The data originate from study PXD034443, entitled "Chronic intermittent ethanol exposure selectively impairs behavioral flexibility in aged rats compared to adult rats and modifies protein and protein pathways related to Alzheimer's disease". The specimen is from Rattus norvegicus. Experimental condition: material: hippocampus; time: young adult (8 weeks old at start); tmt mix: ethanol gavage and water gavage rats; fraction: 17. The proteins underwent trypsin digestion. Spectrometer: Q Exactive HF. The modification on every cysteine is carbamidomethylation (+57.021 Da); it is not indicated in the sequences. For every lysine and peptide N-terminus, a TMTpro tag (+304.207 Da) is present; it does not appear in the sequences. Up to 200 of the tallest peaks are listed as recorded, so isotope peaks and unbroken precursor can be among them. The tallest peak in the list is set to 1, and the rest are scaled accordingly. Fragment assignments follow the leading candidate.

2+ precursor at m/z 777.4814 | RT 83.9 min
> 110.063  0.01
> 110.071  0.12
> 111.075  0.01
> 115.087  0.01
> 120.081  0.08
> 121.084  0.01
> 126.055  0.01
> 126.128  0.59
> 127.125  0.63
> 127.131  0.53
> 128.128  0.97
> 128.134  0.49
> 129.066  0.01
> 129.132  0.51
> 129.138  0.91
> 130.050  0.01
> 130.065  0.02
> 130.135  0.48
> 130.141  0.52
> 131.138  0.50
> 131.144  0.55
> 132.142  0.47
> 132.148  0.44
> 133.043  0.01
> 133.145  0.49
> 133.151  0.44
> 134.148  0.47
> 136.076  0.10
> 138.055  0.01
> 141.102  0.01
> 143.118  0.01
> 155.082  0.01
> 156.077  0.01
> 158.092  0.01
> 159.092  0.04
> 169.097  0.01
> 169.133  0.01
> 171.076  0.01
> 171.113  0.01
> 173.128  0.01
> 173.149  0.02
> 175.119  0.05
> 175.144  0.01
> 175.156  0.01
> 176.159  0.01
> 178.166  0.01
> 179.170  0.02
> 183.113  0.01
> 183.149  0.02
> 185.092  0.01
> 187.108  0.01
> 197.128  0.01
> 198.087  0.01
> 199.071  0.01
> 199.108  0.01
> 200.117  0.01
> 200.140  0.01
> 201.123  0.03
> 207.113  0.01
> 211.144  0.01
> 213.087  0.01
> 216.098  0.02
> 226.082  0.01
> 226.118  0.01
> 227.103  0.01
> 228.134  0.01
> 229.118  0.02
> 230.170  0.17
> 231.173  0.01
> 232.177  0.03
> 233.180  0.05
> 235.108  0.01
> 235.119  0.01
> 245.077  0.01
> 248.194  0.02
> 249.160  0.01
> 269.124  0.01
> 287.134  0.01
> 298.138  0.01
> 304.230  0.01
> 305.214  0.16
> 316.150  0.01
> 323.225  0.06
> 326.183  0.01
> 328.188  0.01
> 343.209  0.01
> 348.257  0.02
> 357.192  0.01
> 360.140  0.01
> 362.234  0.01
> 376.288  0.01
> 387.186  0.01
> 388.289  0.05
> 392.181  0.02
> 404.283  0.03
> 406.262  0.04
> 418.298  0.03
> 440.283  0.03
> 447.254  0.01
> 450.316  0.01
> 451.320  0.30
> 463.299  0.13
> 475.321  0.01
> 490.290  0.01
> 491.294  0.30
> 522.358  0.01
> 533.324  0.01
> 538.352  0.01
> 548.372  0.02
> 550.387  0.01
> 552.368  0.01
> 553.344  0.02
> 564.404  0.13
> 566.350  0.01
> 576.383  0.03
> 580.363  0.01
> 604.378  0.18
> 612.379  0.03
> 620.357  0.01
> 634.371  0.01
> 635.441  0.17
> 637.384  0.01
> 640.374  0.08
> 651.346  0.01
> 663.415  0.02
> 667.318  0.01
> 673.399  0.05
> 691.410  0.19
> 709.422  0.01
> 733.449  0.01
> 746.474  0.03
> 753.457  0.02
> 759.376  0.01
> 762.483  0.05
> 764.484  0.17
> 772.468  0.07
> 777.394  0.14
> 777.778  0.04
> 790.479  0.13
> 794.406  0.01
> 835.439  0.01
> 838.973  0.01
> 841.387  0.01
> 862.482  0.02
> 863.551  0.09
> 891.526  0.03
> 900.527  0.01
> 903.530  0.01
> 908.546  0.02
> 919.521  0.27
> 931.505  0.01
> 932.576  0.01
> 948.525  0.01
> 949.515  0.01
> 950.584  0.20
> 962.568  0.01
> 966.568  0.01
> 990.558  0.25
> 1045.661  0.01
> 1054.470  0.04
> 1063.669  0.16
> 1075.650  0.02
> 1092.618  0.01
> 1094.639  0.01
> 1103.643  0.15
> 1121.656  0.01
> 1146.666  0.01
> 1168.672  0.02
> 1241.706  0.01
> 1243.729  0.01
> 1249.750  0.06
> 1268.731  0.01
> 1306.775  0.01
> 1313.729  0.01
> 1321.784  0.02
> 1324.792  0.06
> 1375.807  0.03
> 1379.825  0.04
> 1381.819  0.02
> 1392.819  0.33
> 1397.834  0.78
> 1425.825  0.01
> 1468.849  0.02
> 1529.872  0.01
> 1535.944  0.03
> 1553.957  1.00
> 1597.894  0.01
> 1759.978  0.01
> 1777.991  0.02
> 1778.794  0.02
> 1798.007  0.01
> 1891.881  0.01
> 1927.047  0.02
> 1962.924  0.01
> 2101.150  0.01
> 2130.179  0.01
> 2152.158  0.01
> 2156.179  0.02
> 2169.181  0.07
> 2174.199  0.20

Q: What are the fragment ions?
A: 451.320 y1, 564.404 y2, 635.441 y3, 764.484 y4, 863.551 y5, 950.584 y6, 1063.669 y7, 491.294 b1, 604.378 b2, 691.410 b3, 790.479 b4, 919.521 b5, 990.558 b6, 1103.643 b7, 746.474 y4-H2O, 932.576 y6-H2O, 1045.661 y7-H2O, 673.399 b3-H2O, 772.468 b4-H2O, 463.299 a1, 576.383 a2, 663.415 a3, 762.483 a4, 891.526 a5, 962.568 a6, 1075.650 a7, 1553.957 prec, 298.138 internal SVE-H2O, 316.150 internal SVE, 387.186 internal SVEA, 159.092 imm(W), 305.214 whole tag, 126.128 reporter ion, 127.125 reporter ion, 127.131 reporter ion, 128.128 reporter ion, 128.134 reporter ion, 129.132 reporter ion, 129.138 reporter ion, 130.135 reporter ion, 130.141 reporter ion, 131.138 reporter ion, 131.144 reporter ion, 132.142 reporter ion, 132.148 reporter ion, 133.145 reporter ion, 133.151 reporter ion, 134.148 reporter ion

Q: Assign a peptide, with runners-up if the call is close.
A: WLSVEALK
Certainty: confident, 99%

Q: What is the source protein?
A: MICOS complex subunit Mic60 (Immt, Q3KR86), residues 522 to 529.

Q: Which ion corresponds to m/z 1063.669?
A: m/z 1063.669 is identified as y7, representing the last 7 residues (LSVEALK), charge 1+.